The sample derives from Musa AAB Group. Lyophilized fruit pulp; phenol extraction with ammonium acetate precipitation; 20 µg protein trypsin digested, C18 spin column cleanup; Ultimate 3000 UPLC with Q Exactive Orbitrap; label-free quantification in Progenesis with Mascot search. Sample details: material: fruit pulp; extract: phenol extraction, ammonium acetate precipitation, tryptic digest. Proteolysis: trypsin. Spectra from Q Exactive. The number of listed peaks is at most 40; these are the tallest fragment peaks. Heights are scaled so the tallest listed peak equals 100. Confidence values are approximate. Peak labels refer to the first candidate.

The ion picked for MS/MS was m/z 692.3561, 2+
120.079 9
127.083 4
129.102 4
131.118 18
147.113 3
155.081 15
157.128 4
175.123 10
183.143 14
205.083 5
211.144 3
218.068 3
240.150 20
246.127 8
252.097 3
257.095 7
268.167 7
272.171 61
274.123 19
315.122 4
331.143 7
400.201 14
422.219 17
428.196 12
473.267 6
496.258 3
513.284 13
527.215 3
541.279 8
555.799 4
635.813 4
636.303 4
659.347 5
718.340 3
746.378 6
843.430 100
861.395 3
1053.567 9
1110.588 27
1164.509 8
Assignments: y6 = 659.35; y7 +S = 746.38; y8 +P = 843.43; y8^2 = 422.22; y10 +PI = 1053.57; y11 +G = 1110.59; y11^2 = 555.80; y12^2 +C[Carbamidomethyl] = 635.81; b2 +LC[Carbamidomethyl] = 274.12; b3 +G = 331.14; b4 +P = 428.20; b5 +I = 541.28; a2 = 246.13; a4 = 400.20; a5 = 513.28; int(GP) = 155.08; int(PI) = 211.14; int(GPI) = 268.17
Assignment: LC[Carbamidomethyl]GPIPSGEGIQR
Estimated confidence: 0.99
PTMs: carbamidomethylation on C2 | Mass error: +0.0 ppm | Protein: (wild Malaysian banana) hypothetical protein (GSMUA_230460.1, A0A804KIN8) | Location: 295-307 | Neutral mass: 1382.698 Da